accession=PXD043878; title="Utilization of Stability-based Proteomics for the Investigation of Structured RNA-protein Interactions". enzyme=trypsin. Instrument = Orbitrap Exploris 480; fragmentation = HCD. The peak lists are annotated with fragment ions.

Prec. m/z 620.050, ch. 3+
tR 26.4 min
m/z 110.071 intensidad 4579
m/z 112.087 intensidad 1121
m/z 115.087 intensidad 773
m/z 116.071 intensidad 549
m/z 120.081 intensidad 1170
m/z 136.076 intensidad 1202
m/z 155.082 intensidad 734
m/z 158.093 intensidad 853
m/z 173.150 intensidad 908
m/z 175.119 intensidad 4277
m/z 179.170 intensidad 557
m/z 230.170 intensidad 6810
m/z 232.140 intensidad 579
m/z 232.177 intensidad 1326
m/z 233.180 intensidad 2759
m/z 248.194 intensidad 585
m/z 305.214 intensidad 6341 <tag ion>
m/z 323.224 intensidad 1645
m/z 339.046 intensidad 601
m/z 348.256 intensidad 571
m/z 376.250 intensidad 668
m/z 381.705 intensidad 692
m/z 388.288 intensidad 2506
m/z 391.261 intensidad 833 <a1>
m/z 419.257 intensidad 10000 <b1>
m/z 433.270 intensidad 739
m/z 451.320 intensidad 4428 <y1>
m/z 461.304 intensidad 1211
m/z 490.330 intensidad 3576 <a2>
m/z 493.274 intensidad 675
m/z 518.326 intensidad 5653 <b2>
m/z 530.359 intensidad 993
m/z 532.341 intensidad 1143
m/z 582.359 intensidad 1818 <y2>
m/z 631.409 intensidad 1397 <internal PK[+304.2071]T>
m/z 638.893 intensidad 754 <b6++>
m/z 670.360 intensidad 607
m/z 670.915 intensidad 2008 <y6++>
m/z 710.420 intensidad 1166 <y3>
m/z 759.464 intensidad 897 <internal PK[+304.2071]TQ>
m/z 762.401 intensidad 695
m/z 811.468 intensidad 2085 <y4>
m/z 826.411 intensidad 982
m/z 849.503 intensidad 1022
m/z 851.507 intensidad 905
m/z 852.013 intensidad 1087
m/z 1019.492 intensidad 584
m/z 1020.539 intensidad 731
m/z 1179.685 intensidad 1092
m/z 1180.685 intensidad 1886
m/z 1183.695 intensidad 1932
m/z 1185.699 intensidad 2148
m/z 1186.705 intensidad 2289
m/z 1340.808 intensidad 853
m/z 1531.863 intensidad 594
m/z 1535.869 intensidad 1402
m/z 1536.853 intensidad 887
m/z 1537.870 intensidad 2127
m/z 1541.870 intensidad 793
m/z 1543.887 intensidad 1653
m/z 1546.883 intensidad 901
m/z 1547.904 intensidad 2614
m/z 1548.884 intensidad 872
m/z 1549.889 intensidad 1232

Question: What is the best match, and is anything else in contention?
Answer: [+304.2071]-NVPK[+304.2071]TQMK[+304.2071]
Est. probability: 0.99

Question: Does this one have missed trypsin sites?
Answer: Cleavage did not occur after K4; the total is 1.

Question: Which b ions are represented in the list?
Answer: b1, b2 and b6.